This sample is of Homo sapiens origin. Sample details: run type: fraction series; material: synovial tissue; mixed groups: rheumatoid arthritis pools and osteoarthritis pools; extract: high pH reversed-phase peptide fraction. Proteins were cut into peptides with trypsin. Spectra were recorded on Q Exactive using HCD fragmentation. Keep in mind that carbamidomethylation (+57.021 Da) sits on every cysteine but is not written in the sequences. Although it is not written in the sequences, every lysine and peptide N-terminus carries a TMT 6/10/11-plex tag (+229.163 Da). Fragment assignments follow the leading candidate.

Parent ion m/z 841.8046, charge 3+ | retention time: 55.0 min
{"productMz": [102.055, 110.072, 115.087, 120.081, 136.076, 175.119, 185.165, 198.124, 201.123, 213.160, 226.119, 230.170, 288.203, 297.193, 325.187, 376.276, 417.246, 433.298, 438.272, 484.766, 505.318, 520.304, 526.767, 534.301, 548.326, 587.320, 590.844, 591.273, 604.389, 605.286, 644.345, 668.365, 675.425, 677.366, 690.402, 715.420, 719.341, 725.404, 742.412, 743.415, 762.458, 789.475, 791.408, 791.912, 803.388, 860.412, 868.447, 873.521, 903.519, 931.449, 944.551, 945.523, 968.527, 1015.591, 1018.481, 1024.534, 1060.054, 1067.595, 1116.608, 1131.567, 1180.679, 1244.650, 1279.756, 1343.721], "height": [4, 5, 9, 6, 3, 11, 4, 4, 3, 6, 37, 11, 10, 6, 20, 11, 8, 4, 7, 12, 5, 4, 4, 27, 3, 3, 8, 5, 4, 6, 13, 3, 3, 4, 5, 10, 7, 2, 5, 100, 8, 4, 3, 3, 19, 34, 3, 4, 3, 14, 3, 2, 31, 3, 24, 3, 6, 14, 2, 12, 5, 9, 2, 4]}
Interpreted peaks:
- y1 +R, 175.12
- y2 +I, 288.20
- y3 +E, 417.25
- y7, 803.39
- y8 +G, 860.41
- y9 +A, 931.45
- y10 +S, 1018.48
- y11 +I, 1131.57
- y12 +L, 1244.65
- y13 +V, 1343.72
- b3 +VEE, 587.32
- b4 +G, 644.35
- b5 +V, 743.42
- b7 +PQ, 968.53
- b8 +V, 1067.60
- b9 +L, 1180.68
- b10 +V, 1279.76
- b5-H2O, 725.40
- a5, 715.42
- internal-VL-CO, 185.17
- internal-PQ-CO, 198.12
- internal-IS, 201.12
- internal-VL, 213.16
- internal-PQ, 226.12
- internal-VPQ, 325.19
- internal-PQVL, 438.27
- immonium E, 102.06
- tag ion, 230.17
Top candidate: VEEGVPQVLVLISAGPSSDEIR 0.99
Modifications: only the fixed ones
Elemental formula: C108[13C]4H188N27[15N]O37
Error: +4.9 ppm
Measured neutral mass: 2522.392 Da